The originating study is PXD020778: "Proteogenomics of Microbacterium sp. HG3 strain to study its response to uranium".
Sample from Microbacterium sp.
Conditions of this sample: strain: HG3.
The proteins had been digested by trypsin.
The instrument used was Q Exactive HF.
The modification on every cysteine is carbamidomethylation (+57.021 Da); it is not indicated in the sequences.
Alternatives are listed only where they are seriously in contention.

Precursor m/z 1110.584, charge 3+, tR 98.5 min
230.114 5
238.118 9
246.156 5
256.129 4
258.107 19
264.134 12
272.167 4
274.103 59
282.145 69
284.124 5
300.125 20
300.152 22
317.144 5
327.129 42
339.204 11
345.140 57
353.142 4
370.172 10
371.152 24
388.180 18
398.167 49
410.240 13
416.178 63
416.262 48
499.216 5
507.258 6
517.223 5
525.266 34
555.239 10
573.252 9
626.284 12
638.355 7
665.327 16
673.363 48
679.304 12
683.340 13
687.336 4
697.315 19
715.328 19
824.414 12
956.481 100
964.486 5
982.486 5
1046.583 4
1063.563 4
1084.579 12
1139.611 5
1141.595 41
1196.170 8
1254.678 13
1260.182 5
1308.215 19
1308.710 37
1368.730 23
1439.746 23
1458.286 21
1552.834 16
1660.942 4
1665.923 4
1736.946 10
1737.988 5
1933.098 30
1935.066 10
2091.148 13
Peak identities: 238.118 internal-TPG-H2O | 246.156 y2 | 256.129 internal-TPG | 258.107 internal-ADA | 274.103 b3 | 284.124 internal-PAD | 317.144 a4 | 327.129 b4-H2O | 339.204 internal-PGAL | 345.140 b4 | 388.180 a5 | 398.167 b5-H2O | 410.240 internal-PGALA | 416.178 b5 | 416.262 y4 | 525.266 internal-PTTPGA | 673.363 y7 | 697.315 b8-H2O | 715.328 b8 | 956.481 y10 | 1084.579 y11 | 1141.595 y12 | 1254.678 y13 | 1308.215 y28(2+) | 1308.710 y28(2+) isotope | 1368.730 y14 | 1439.746 y15 | 1552.834 y16 | 1665.923 y17 | 1736.946 y18 | 1933.098 y20 | 2091.148 y22
Best candidate: SADAAPTTPGALADGTPVALLANLGKPADAADAVAR
Probability correct: 0.98
Modified residues: none
Explained intensity: 71%
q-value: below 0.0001
Precursor neutral mass: 3328.730 Da